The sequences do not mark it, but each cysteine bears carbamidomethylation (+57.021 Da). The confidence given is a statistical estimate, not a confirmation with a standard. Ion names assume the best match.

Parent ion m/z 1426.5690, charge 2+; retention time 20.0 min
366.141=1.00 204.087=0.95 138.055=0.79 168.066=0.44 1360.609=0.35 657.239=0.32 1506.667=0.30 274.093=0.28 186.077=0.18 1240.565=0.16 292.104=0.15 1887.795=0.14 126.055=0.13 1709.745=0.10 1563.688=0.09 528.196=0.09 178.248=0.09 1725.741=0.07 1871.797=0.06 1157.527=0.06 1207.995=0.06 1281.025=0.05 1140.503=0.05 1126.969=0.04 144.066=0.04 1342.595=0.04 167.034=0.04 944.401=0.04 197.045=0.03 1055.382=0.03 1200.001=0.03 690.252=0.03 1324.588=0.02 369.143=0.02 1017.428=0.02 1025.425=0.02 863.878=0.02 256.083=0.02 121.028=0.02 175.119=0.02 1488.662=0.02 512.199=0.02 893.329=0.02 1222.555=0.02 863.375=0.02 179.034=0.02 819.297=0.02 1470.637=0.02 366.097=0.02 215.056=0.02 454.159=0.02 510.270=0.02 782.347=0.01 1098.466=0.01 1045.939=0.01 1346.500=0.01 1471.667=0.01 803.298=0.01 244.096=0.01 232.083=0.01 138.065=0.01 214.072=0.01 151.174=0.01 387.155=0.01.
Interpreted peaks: HexNAc fragment oxonium 138.055, HexNAc fragment oxonium 144.066, HexNAc-2H2O oxonium 168.066, y1 175.119, HexNAc-H2O oxonium 186.077, HexNAc oxonium 204.087, NeuAc-H2O oxonium 274.093, NeuAc oxonium 292.104, HexHexNAc oxonium 366.141, b3-H2O 369.143, b3 387.155, y4 510.270, HexHexNAcFuc oxonium 512.199, Hex2HexNAc oxonium 528.196, HexHexNAcNeuAc oxonium 657.239, Y2++ 782.347, Y3++ 863.375, Y3++ isotope 863.878, Y4++ 944.401, Y5++ 1025.425, Y0 1157.527, Y1 1360.609, Y1+Fuc 1506.667, Y2 1563.688, Y2+Fuc 1709.745, Y3 1725.741, Y4 1887.795
ID: EEQFN(HexNAc3Hex4Fuc1NeuAc1)STFR
Conf.: fairly high, 90%
Chemical formula: C115H178N18O65
Error: +2.0 ppm
Backbone bonds with an ion: 3 of 8
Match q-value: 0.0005
From protein: Immunoglobulin heavy constant gamma 2 (IGHG2, P01859)
Residues: 172-180
Taxon: Homo sapiens
Precursor neutral mass: 2851.123 Da

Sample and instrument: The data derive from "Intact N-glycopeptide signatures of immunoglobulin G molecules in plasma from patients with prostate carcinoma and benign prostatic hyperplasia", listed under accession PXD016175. Taxon: Homo sapiens. The peptides result from digestion with trypsin. MS2 spectra: HCD, acquired on Orbitrap Fusion Lumos.